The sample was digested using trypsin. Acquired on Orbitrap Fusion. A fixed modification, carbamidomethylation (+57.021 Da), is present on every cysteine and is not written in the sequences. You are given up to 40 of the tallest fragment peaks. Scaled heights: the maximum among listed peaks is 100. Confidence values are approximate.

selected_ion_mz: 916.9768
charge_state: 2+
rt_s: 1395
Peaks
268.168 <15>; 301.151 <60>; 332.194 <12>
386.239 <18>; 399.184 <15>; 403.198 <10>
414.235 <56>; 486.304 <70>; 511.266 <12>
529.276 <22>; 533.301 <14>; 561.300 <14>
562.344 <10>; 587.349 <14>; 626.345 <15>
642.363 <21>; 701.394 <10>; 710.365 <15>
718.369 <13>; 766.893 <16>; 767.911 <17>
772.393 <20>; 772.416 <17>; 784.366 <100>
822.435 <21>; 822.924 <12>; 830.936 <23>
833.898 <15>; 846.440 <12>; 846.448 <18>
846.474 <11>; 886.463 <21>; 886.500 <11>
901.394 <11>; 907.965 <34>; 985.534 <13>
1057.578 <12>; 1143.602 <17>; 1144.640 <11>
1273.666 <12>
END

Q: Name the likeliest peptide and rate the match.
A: TAQIFESAVNANTPNKK (confidence 99%)

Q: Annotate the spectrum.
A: {"b3": 301.151, "a4": 386.239, "b4": 414.235, "y4": 486.304, "b5": 561.300, "y5": 587.349, "y6": 701.394, "y13(2+)": 710.365, "y14(2+)": 766.893, "y7": 772.416, "y15-NH3(2+)": 822.435, "y15(2+)": 830.936, "y8": 886.463, "prec-H2O(2+)": 907.965, "y9": 985.534, "y11": 1143.602}

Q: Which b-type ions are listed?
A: b3, b4 and b5.